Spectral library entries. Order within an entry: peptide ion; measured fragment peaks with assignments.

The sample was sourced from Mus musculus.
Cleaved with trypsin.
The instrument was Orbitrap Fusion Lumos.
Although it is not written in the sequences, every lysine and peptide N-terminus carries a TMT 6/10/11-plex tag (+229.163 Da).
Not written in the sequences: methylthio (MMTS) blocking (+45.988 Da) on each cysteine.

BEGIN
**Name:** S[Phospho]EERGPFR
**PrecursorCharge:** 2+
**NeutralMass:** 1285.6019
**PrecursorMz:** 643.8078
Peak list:
#1 173.149 = 19
#2 175.119 = 18 y1+
#3 175.156 = 14
#4 176.159 = 33
#5 230.170 = 29 intact tag
#6 247.196 = 13
#7 428.233 = 11 b2-H3PO4+
#8 476.261 = 21 y4+
#9 507.243 = 20
#10 508.748 = 12
#11 516.768 = 98
#12 564.803 = 49
#13 573.808 = 136
#14 585.814 = 36
#15 586.306 = 155
#16 594.818 = 1000 p-H3PO4++
#17 603.824 = 25
#18 632.362 = 12 y5+
#19 942.440 = 17
#20 959.466 = 14
#21 1013.477 = 27
#22 1016.487 = 14
#23 1031.502 = 12
#24 1032.524 = 17
END
Assignment confidence: 99%